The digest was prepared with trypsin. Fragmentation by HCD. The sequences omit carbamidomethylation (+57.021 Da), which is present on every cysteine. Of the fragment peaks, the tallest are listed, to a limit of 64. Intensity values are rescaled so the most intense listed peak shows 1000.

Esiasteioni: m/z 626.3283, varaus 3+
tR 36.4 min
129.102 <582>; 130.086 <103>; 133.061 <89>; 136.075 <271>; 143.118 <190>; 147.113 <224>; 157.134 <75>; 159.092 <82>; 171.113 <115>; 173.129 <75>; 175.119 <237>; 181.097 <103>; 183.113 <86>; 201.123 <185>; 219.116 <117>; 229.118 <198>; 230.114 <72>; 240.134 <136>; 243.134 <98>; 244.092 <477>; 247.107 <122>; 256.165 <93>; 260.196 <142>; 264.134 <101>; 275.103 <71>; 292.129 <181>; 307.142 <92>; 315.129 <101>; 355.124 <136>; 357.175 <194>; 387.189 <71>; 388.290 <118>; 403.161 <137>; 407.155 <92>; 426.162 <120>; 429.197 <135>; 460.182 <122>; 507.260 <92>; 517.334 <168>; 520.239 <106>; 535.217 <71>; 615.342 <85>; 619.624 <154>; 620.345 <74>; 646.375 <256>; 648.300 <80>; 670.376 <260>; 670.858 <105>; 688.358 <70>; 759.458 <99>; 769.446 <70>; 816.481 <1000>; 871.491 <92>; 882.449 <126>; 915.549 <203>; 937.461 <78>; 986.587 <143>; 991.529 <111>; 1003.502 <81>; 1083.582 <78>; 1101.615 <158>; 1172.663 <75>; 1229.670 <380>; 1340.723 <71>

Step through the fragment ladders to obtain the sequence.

Precursor m/z 626.3283 at 3+ works out to 1875.963 Da neutral mass.

Start at 19.018 (water plus a proton) and follow the y series from the C-terminus:
y1 147.113: +128.095 = K
y2 260.196: +113.083 = L/I
y3 388.290: +128.094 = K
y4 517.334: +129.044 = E
y5 646.375: +129.041 = E
y6 759.458: +113.083 = L/I
y7 816.481: +57.023 = G
y8 915.549: +99.068 = V
y9 986.587: +71.038 = A
y10 1101.615: +115.028 = D
y(n) 1229.670: +128.055 = a gap that may be Q, or A + G (this step gives no order)
Difference between MH+ and the last y ion: 647.30 = an unread stretch

b series, read from the N-terminus, starting from a proton (1.007):
b2 229.118: +228.111 = a gap that may be D + L/I, or E + V, or M + P (this step gives no order)
b3 357.175: +128.057 = Q
b4 520.239: +163.064 = Y
b5 648.300: +128.061 = Q

What the steps support is [228.111 Da]QYQ[128.055 Da]DAVGLEEKLK; they leave the rest open. L = Leu or Ile.

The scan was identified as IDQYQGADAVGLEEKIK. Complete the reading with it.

- ID: calculated 228.111, observed 228.111
- GA: calculated 128.059, observed 128.055
Its calculated mass is 1875.958 Da, and the precursor gives 1875.963.

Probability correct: 99%
Fragment assignments: 147.113 = y1 +K, 260.196 = y2 +I, 388.290 = y3 +K, 517.334 = y4 +E, 646.375 = y5 +E, 759.458 = y6 +L, 816.481 = y7 +G, 915.549 = y8 +V, 986.587 = y9 +A, 1101.615 = y10 +D, 1229.670 = y12 +GA, 615.342 = y12(2+), 882.449 = y16(2+), 229.118 = b2 +ID, 357.175 = b3 +Q, 520.239 = b4 +Y, 648.300 = b5 +Q, 129.102 = y1-H2O, 130.086 = y1-NH3, 670.858 = y13-NH3(2+), 201.123 = a2, 143.118 = internal AV-CO, 171.113 = internal AV, 243.134 = internal LE, 244.092 = internal DQ, 264.134 = internal QY-CO, 292.129 = internal QY, 315.129 = internal GADA, 387.189 = internal EEK, 407.155 = internal DQY, 429.197 = internal GLEE, 535.217 = internal DQYQ, 136.075 = Imm-Y